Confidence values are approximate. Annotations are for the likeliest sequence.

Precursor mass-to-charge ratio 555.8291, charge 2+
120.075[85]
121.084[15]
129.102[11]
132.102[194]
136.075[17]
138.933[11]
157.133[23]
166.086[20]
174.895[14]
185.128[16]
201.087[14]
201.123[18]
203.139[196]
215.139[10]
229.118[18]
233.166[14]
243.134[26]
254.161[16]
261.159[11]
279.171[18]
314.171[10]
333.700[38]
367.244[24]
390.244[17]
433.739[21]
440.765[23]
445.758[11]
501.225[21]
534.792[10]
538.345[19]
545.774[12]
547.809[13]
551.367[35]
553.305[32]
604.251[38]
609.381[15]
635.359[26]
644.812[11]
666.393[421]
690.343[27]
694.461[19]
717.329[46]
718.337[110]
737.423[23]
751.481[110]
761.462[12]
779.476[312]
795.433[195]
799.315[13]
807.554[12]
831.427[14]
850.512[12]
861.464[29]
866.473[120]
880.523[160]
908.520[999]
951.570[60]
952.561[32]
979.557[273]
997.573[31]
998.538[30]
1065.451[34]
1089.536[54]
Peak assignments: 132.102 -> y1, 203.139 -> y2, 997.573 -> y9, 367.244 -> b3, 551.367 -> b5, 666.393 -> b6, 333.700 -> b6 2+, 779.476 -> b7, 390.244 -> b7 2+, 908.520 -> b8, 979.557 -> b9, 185.128 -> y2-H2O, 314.171 -> y3-H2O, 761.462 -> b7-H2O, 445.758 -> b8-H2O 2+, 751.481 -> a7, 880.523 -> a8, 201.087 -> internal-EA, 201.123 -> internal-DL-CO, 215.139 -> internal-LE-CO, 229.118 -> internal-DL, 243.134 -> internal-LE, 254.161 -> internal-PR, 553.305 -> internal-PRLAD
Suggested sequence: LPRLADLEAL
Confidence in the match: 0.99
Molecular formula: C50H87N13O15
Mass error: -0.7 ppm
Explained intensity: 70%
Protein match: Ribonuclease H2 subunit A (RNASEH2A, O75792)
Position in protein: 54-63
Measured neutral mass: 1109.644 Da
Stretches of unproven order: P2-R3, L4-A5

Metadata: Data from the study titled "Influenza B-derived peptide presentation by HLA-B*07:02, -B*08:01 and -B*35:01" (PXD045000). The sample under study is from Homo sapiens. Sample conditions: strain: C1R.B*07:02; material: B-lymphoblastoid cells; genotype: transfected with HLA-B*07:02; treatment: uninfected; extract: HLA class I peptides immunopurified with W6/32 antibody; fraction: pool 1. A protease was not used on the sample before the peptides were measured. The measurements were made on Q Exactive.